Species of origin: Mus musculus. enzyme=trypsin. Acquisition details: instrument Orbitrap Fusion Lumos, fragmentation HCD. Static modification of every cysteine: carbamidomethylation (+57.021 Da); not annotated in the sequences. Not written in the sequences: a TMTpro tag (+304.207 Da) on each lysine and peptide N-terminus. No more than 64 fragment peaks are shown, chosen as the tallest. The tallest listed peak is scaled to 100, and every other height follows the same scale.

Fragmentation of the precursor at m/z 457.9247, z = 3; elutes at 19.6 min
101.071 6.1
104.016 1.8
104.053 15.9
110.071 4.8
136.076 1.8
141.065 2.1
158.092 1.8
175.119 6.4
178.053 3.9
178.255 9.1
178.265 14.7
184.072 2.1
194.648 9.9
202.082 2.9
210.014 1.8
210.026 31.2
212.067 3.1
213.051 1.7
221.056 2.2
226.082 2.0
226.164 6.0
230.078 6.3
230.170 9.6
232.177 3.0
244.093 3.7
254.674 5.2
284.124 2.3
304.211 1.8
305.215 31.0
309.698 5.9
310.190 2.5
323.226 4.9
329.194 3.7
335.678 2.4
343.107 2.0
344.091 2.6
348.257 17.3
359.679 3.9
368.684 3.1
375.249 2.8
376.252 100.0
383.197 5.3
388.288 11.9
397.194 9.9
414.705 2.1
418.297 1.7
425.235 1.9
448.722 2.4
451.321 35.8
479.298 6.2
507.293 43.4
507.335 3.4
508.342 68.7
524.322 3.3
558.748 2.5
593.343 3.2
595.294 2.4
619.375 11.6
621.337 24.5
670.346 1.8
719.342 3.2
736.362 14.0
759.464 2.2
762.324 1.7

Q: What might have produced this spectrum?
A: AMNDQGK, strong, 95%

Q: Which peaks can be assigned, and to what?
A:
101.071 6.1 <Imm-Q>
104.016 1.8 <n/a>
104.053 15.9 <Imm-M>
110.071 4.8 <n/a>
136.076 1.8 <n/a>
141.065 2.1 <n/a>
158.092 1.8 <n/a>
175.119 6.4 <n/a>
178.053 3.9 <n/a>
178.255 9.1 <n/a>
178.265 14.7 <n/a>
184.072 2.1 <n/a>
194.648 9.9 <n/a>
202.082 2.9 <ND-CO internal>
210.014 1.8 <n/a>
210.026 31.2 <n/a>
212.067 3.1 <n/a>
213.051 1.7 <n/a>
221.056 2.2 <n/a>
226.082 2.0 <n/a>
226.164 6.0 <y1 2+>
230.078 6.3 <ND internal>
230.170 9.6 <n/a>
232.177 3.0 <n/a>
244.093 3.7 <DQ internal>
254.674 5.2 <y2 2+>
284.124 2.3 <n/a>
304.211 1.8 <n/a>
305.215 31.0 <intact tag>
309.698 5.9 <n/a>
310.190 2.5 <y3-NH3 2+>
323.226 4.9 <n/a>
329.194 3.7 <n/a>
335.678 2.4 <n/a>
343.107 2.0 <n/a>
344.091 2.6 <n/a>
348.257 17.3 <a1>
359.679 3.9 <n/a>
368.684 3.1 <n/a>
375.249 2.8 <n/a>
376.252 100.0 <b1>
383.197 5.3 <n/a>
388.288 11.9 <n/a>
397.194 9.9 <n/a>
414.705 2.1 <n/a>
418.297 1.7 <n/a>
425.235 1.9 <n/a>
448.722 2.4 <n/a>
451.321 35.8 <y1>
479.298 6.2 <a2>
507.293 43.4 <b2>
507.335 3.4 <n/a>
508.342 68.7 <y2>
524.322 3.3 <n/a>
558.748 2.5 <n/a>
593.343 3.2 <a3>
595.294 2.4 <n/a>
619.375 11.6 <y3-NH3>
621.337 24.5 <b3>
670.346 1.8 <n/a>
719.342 3.2 <b4-NH3>
736.362 14.0 <b4>
759.464 2.2 <n/a>
762.324 1.7 <n/a>

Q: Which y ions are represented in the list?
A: y1 and y2.

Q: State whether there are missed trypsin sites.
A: There are none.